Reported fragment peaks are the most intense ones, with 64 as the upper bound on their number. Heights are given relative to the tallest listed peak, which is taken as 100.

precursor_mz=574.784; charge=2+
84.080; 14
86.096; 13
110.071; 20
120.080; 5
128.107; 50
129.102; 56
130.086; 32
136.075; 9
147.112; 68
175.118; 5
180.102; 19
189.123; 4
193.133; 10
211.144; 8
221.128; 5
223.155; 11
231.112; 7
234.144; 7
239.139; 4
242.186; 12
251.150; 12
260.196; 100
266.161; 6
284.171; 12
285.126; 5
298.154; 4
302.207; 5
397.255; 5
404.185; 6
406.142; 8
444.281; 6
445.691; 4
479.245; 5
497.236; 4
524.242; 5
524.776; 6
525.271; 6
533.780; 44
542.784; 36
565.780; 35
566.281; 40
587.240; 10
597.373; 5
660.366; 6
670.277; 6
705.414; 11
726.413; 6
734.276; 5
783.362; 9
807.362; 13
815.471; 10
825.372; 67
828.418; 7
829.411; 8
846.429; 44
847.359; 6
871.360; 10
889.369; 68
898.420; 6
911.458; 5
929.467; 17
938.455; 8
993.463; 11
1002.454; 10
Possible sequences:
#1 [Acetyl]-LM[Oxidation]GEREDLK	85%
Mods: acetylation on the N-terminus and oxidation on M2
Formula: C47H81N13O18S
Explained intensity: 67%
Bond coverage: 5 of 8
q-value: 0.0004
Fragment annotation: [(147.112, "y1"), (260.196, "y2"), (660.366, "y5"), (846.429, "y7"), (993.463, "y8"), (497.236, "y8++"), (889.369, "b7"), (1002.454, "b8"), (129.102, "y1-H2O"), (130.086, "y1-NH3"), (242.186, "y2-H2O"), (828.418, "y7-H2O"), (929.467, "y8-CH4SO"), (239.139, "b2-CH4SO"), (285.126, "b2-H2O"), (825.372, "b7-CH4SO"), (871.360, "b7-H2O"), (938.455, "b8-CH4SO"), (128.107, "a1"), (542.784, "precursor-CH4SO++"), (565.780, "precursor-H2O++"), (84.080, "imm K-NH3"), (86.096, "imm L/I"), (566.281, "precursor-H2O++ isotope")]

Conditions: The origin of the sample is Prevotella intermedia ATCC 25611 = DSM 20706. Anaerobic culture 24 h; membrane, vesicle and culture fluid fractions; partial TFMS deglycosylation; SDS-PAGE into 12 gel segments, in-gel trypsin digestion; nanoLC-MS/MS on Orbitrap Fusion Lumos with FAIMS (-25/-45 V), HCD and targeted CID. Conditions of this sample: strain: ATCC 25611; medium: brain-heart infusion and tryptic soy broth with hemin, vitamin K and cysteine; time: 24 h growth. Proteolysis was carried out with trypsin. Instrument for these spectra: Orbitrap Fusion Lumos.